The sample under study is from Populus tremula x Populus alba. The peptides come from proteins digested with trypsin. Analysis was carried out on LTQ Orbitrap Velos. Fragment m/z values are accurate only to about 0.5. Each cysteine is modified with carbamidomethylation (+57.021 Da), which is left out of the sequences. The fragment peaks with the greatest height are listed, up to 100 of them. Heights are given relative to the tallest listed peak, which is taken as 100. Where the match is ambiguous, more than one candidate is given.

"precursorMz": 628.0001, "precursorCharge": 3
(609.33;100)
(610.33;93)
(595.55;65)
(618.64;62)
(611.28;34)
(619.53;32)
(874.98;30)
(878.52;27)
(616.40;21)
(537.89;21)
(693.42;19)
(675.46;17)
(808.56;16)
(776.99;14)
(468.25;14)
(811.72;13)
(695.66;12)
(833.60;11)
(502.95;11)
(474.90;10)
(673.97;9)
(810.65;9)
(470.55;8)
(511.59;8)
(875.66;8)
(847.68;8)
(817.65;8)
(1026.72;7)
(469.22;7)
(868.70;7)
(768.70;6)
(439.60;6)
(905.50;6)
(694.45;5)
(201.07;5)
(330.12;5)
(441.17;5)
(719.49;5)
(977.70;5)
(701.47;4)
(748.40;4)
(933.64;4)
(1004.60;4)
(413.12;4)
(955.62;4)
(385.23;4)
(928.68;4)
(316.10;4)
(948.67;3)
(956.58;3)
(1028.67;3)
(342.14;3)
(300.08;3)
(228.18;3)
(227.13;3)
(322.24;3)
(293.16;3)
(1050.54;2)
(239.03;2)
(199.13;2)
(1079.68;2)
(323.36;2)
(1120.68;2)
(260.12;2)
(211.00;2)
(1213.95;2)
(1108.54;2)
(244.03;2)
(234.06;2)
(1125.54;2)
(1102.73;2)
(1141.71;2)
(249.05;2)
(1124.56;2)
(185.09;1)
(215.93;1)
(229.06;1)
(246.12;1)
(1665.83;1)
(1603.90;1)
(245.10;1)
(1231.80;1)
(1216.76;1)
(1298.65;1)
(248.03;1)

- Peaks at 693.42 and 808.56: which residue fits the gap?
  It works out to 115.14, which fits aspartate (D) (residue mass 115.03).

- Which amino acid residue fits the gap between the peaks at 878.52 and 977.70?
  Here the gap is 99.18, a match for valine (V) with its residue mass of 99.07.

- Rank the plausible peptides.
  SEIYTVDPVNVEYILK (near certain)

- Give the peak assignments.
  {"b2-18": 199.13, "y2": 260.12, "b3": 330.12, "b9^2+": 502.95, "y9^2+": 537.89, "y10^2+": 595.55, "b11^2+": 609.33, "b12^2+": 673.97, "b6-18": 675.46, "b6": 693.42, "b6 M+1": 694.45, "y12^2+": 695.66, "y13^2+": 776.99, "b7": 808.56, "b14^2+": 811.72, "y14^2+": 833.60, "b15^2+": 868.70, "y7": 878.52, "b8": 905.50, "y8": 977.70, "b9": 1004.60}

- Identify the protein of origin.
  Cytochrome P450 (POPTR_014G072300, B9IC26, Populus trichocarpa), residues 80 to 95 (not unique: other genes encoding it, 2).